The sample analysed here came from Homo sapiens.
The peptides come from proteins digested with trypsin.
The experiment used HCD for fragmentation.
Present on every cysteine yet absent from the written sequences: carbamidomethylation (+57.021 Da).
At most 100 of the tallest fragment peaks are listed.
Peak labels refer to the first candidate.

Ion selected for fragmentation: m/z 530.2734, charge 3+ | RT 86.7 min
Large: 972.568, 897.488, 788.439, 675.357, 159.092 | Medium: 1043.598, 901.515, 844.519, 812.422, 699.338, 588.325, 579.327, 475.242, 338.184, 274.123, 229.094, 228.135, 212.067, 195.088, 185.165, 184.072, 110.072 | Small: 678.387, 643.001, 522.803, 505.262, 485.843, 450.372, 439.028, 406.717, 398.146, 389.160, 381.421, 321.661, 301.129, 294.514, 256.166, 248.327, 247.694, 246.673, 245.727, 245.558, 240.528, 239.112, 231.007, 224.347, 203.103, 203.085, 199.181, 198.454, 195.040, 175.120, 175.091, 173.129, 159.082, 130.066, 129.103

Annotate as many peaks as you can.
y1 +R at 175.120, y2 +Y at 338.184, y3 +H at 475.242, y4 +L at 588.325, y5 +S at 675.357, y6 +I at 788.439, y7 +L at 901.515, y8 +A at 972.568, y9 +A at 1043.598, b2 +NN at 229.094, b2-NH3 at 212.067, b3-NH3 at 398.146, b12-NH3^2+ at 699.338, internal MA-CO at 175.091, internal MA at 203.085, internal AAL at 256.166, internal MAA at 274.123, internal NW at 301.129, imm. H at 110.072, imm. W at 159.092

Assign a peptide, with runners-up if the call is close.
NNWMAALISLHYR
Assignment confidence: almost certain, 99%

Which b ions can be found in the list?
b2.

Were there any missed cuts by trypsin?
None.